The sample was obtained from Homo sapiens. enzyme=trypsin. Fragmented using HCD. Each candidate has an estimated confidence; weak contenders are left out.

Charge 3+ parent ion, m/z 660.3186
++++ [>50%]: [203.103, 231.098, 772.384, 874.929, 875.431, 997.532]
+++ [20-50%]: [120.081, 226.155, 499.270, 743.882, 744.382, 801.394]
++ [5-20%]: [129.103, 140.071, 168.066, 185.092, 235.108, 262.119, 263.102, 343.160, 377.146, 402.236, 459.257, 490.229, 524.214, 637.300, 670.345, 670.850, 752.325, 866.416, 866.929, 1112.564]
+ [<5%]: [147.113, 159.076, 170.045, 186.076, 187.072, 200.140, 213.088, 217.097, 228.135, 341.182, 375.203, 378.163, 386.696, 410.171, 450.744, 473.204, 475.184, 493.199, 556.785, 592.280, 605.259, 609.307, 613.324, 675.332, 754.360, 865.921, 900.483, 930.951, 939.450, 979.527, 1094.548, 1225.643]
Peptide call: TEFDFNIDPKPSEGPGTK (99%)
Modified residues: none | Elemental formula: C88H131N21O31 | Monoisotopic mass: 1977.9320 Da | Precursor error: +1.0 ppm | Backbone bonds with an ion: 14 of 17 | Protein match: Cyclin-dependent kinase-like 5 (CDKL5, O76039) | Protein's organism: Homo sapiens | Order not fixed by the main ion series: S12-E13, P15-T17
Labelled peaks: 147.113 = y1, 402.236 = y4, 459.257 = y5, 675.332 = y7, 772.384 = y8, 386.696 = y8++, 900.483 = y9, 450.744 = y9++, 997.532 = y10, 499.270 = y10++, 1112.564 = y11, 556.785 = y11++, 1225.643 = y12, 613.324 = y12++, 670.345 = y13++, 743.882 = y14++, 801.394 = y15++, 874.929 = y16++, 939.450 = y17++, 231.098 = b2, 378.163 = b3, 129.103 = y1-H2O, 979.527 = y10-H2O, 1094.548 = y11-H2O, 865.921 = y16-H2O++, 866.416 = y16-NH3++, 213.088 = b2-H2O, 475.184 = b4-H2O, 203.103 = a2, 159.076 = int GT, 185.092 = int PS, 187.072 = int EG, 200.140 = int NI-CO, 226.155 = int PK, 228.135 = int NI, 235.108 = int FD-CO, 262.119 = int FN, 263.102 = int FD, 341.182 = int DPK, 343.160 = int NID, 375.203 = int FNI, 377.146 = int DFN, 410.171 = int FDF, 490.229 = int DFNI, 524.214 = int FDFN, 120.081 = immonium F, 670.850 = y13++ 13C, 744.382 = y14++ 13C, 875.431 = y16++ 13C